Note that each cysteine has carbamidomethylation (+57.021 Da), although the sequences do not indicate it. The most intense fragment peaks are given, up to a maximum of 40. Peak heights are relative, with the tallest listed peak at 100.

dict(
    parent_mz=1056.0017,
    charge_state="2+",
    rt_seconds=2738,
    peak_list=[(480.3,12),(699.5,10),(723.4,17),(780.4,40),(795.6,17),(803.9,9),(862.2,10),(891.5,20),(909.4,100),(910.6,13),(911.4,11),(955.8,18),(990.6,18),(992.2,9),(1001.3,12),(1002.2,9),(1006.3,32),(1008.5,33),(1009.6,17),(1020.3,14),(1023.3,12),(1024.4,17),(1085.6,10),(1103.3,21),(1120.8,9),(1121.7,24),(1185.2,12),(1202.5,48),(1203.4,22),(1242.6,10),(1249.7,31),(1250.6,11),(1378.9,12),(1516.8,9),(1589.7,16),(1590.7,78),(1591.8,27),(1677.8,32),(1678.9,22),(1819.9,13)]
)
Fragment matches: y4 480.3; y7 +GAD 723.4; y8 +G 780.4; y9 +Q[+0.9840] 909.4; y10 +V 1008.5; y11 +L 1121.7; y13 +GA 1249.7; y16 +PDE 1590.7; y17 +S 1677.8; y19 +AA 1819.9; b8 862.2; b11 +GAL 1103.3; b12 +V 1202.5; b16 1516.8; y9-H2O or a9 891.5; y10-H2O or b10 990.6; y10 M+1 1009.6; b12 M+1 1203.4; y13 M+1 1250.6; y16 M+1 1591.8; y17 M+1 1678.9
Possible peptides:
1. YQAASPDEGALVQ[+0.9840]GGADLGYK (99%)
Mods: deamidation on Q13
Formula: C92H139N23O34
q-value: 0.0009
From protein: Phospholipid-transporting ATPase DRS2 (DRS2, P39524)

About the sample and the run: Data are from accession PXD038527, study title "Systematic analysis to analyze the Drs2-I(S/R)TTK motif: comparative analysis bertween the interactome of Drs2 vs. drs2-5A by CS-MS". Species sampled: Saccharomyces cerevisiae. Experimental condition: material: cells; treatment: DSSO crosslinking 2.5 mM; extract: GFP-Trap pull-down. The peptides result from digestion with trypsin. The fragmentation method was CID, and the measurements were made on LTQ Orbitrap Velos. Low-resolution MS/MS; allow 0.5 m/z on fragment masses.